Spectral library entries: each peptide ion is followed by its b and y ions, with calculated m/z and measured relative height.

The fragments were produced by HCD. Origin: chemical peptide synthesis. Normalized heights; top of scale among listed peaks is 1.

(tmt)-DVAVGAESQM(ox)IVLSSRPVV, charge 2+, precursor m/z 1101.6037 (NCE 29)
<peaks>
1758.942/0.10 "y17+"
1687.905/0.13 "y16+"
1588.836/0.31 "y15+"
1558.835/0.07 "b13+"
1460.778/0.10 "y13+"
1445.751/0.10 "b12+"
1331.735/0.19 "y12+"
1244.703/0.07 "y11+"
1233.598/0.08 "b10+"
1116.645/0.07 "y10+"
1086.563/0.16 "b9+"
1043.064/0.24 "b18++"
969.609/0.07 "y9+"
958.504/0.08 "b8+"
945.004/0.40 "b16++"
871.472/0.45 "b7+"
856.525/0.20 "y8+"
757.457/0.28 "y7+"
742.430/0.35 "b6+"
671.393/0.22 "b5+"
644.373/0.39 "y6+"
614.371/1.00 "b4+"
557.341/0.15 "y5+"
515.303/0.92 "b3+"
470.309/0.08 "y4+"
444.266/0.52 "b2+"
345.197/0.70 "b1+"
314.207/0.16 "y3+"
</peaks>

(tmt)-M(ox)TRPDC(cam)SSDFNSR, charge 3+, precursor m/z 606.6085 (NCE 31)
<peaks>
1184.464/0.17 "y10+"
1087.411/0.03 "y9+"
972.384/1.00 "y8+"
822.353/0.13 "b12++"
812.353/0.26 "y7+"
778.837/0.19 "b11++"
725.321/0.37 "y6+"
721.816/0.29 "b10++"
721.310/0.23 "y12++"
670.786/0.87 "y11++"
648.281/0.95 "b9++"
638.289/0.11 "y5+"
592.735/0.10 "y10++"
590.768/0.04 "b8++"
523.262/0.99 "y4+"
503.736/0.05 "b6++"
486.696/0.03 "y8++"
478.253/0.03 "b2+"
423.721/0.99 "b5++"
377.206/0.05 "b1+"
376.194/0.05 "y3+"
317.681/0.14 "b3++"
262.151/0.06 "y2+"
175.119/0.26 "y1+"
</peaks>

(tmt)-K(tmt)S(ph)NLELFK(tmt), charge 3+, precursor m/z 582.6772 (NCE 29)
<peaks>
992.598/0.25 "y6+"
878.555/0.09 "y5+"
765.471/0.33 "y4+"
685.878/0.11 "b7++"
636.428/0.50 "y3+"
612.344/0.26 "b6++"
555.802/1.00 "b5++"
523.344/0.41 "y2+"
491.280/0.55 "b4++"
434.738/0.29 "b3++"
377.717/0.43 "b2++"
376.276/0.17 "y1+"
294.218/0.12 "b1++"
</peaks>

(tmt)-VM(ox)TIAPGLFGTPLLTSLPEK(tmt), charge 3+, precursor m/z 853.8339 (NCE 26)
<peaks>
1333.739/0.19 "b11+"
1226.756/0.11 "y9+"
1175.670/0.05 "b9+"
1028.601/0.09 "b8+"
1016.619/0.04 "y7+"
915.517/0.03 "b7+"
903.535/0.18 "y6+"
802.487/0.14 "y5+"
761.443/0.25 "b5+"
715.455/0.10 "y4+"
690.406/0.06 "b4+"
613.882/0.16 "y9++"
602.371/1.00 "y3+"
376.276/0.09 "y1+"
358.231/0.02 "y4++"
301.689/0.02 "y3++"
</peaks>

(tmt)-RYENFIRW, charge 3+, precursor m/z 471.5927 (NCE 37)
<peaks>
1027.500/0.25 "y7+"
939.489/0.40 "b5+"
864.436/0.19 "y6+"
792.420/0.29 "b4+"
735.394/0.51 "y5+"
678.377/0.17 "b3+"
621.351/0.48 "y4+"
526.790/0.50 "b6++"
474.282/0.65 "y3+"
470.248/1.00 "b5++"
396.714/0.95 "b4++"
361.198/0.66 "y2+"
339.692/0.36 "b3++"
205.097/0.24 "y1+"
193.639/0.30 "b1++"
</peaks>

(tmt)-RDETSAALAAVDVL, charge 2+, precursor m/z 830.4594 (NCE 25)
<peaks>
1429.748/0.02 "b12+"
1314.721/0.01 "b11+"
1215.653/0.03 "b10+"
1144.616/0.02 "b9+"
1073.579/0.02 "b8+"
960.495/0.01 "b7+"
764.912/0.46 "b13++"
715.378/1.00 "b12++"
657.864/0.21 "b11++"
608.330/0.28 "b10++"
572.812/0.13 "b9++"
537.293/0.05 "b8++"
501.298/0.02 "b2+"
480.751/0.01 "b7++"
231.170/0.02 "y2+"
</peaks>